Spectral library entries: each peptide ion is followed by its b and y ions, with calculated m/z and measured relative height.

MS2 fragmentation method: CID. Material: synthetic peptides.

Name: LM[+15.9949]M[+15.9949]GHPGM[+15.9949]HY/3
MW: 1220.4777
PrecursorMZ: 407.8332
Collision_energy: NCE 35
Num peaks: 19
182.081 13 y1
261.127 11 b2
262.102 2 y4 2+
301.625 30 b5 2+
310.628 100 y5 2+
319.140 3 y2
350.151 3 b6 2+
378.662 5 b7 2+
379.158 5 y6 2+
407.669 1 y7 2+
452.180 4 b8 2+
465.184 2 b4
466.175 3 y3
481.186 93 y8 2+
520.709 47 b9 2+
523.197 27 y4
554.704 74 y9 2+
602.242 30 b5
620.250 24 y5

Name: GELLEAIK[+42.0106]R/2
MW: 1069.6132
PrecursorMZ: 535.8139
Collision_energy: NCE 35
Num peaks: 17
175.119 15 y1
187.071 6 b2
300.155 40 b3
345.224 40 y2
386.240 5 y6 2+
413.239 40 b4
442.782 36 y7 2+
458.309 40 y3
507.303 1 y8 2+
529.346 62 y4
542.282 4 b5
613.319 28 b6
658.388 100 y5
726.403 30 b7
771.472 38 y6
884.556 11 y7
896.509 39 b8

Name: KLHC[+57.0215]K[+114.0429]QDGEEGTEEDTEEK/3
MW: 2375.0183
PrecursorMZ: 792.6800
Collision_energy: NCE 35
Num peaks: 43
242.186 5 b2
276.155 6 y2
379.245 15 b3
405.198 4 y3
440.183 2 y7 2+
455.240 11 b6 2+
490.706 1 y8 2+
506.246 33 y4
512.753 60 b7 2+
519.217 2 y9 2+
539.276 6 b4
541.264 18 b8 2+
605.785 69 b9 2+
621.273 20 y5
670.307 100 b10 2+
698.817 11 b11 2+
749.341 44 b12 2+
750.315 56 y6
781.414 49 b5
798.313 3 y14 2+
813.862 14 b13 2+
878.384 20 b14 2+
879.358 41 y7
909.472 11 b6
919.382 6 y15 2+
935.897 28 b15 2+
980.405 44 y8
986.421 9 b16 2+
999.397 8 y16 2+
1024.499 12 b7
1037.427 66 y9
1050.942 33 b17 2+
1067.927 18 y17 2+
1081.521 4 b8
1115.464 27 b18 2+
1124.469 11 y18 2+
1166.469 43 y10
1210.563 7 b9
1295.512 3 y11
1339.606 2 b10
1352.534 20 y12
1467.561 8 y13
1971.835 1 b16

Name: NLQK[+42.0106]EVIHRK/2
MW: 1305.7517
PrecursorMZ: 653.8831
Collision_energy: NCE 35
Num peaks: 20
228.134 6 b2
303.214 23 y2
356.193 14 b3
377.708 1 b6 2+
391.238 1 y6 2+
440.273 65 y3
476.290 11 y7 2+
502.780 4 b8 2+
526.298 22 b4
540.320 38 y8 2+
553.357 55 y4
580.830 100 b9 2+
596.862 38 y9 2+
754.409 23 b6
781.468 50 y6
867.493 13 b7
951.573 58 y7
1004.552 31 b8
1079.632 24 y8
1160.653 11 b9

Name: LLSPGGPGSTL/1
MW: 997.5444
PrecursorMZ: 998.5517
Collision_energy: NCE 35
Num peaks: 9
474.256 10 y5
531.277 6 y6
588.299 3 y7
679.377 1 b8
685.352 100 y8
766.409 6 b9
772.384 44 y9
867.457 15 b10
885.468 3 y10

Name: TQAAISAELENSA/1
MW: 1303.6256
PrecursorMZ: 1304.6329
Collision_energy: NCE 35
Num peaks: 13
485.272 2 b5
572.304 2 b6
643.341 4 b7
662.299 2 y6
733.336 3 y7
772.384 19 b8
820.368 8 y8
885.468 23 b9
933.452 3 y9
1004.490 2 y10
1014.510 37 b10
1128.553 24 b11
1215.585 100 b12

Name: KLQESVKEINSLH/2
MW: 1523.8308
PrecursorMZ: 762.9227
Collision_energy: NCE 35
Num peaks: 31
242.186 3 b2
269.161 5 y2
356.193 7 y3
356.685 1 y6 2+
370.245 3 b3
470.236 16 y4
471.766 4 b8 2+
499.287 8 b4
513.783 2 y9 2+
528.308 2 b9 2+
578.304 2 y10 2+
583.320 20 y5
585.330 4 b10 2+
586.320 4 b5
628.846 5 b11 2+
642.333 25 y11 2+
685.388 63 b6
698.875 37 y12 2+
712.362 24 y6
813.483 18 b7
840.457 35 y7
939.526 14 y8
942.525 14 b8
1026.558 30 y9
1055.609 28 b9
1155.600 17 y10
1169.652 15 b10
1256.684 10 b11
1283.659 5 y11
1369.769 100 b12
1396.743 4 y12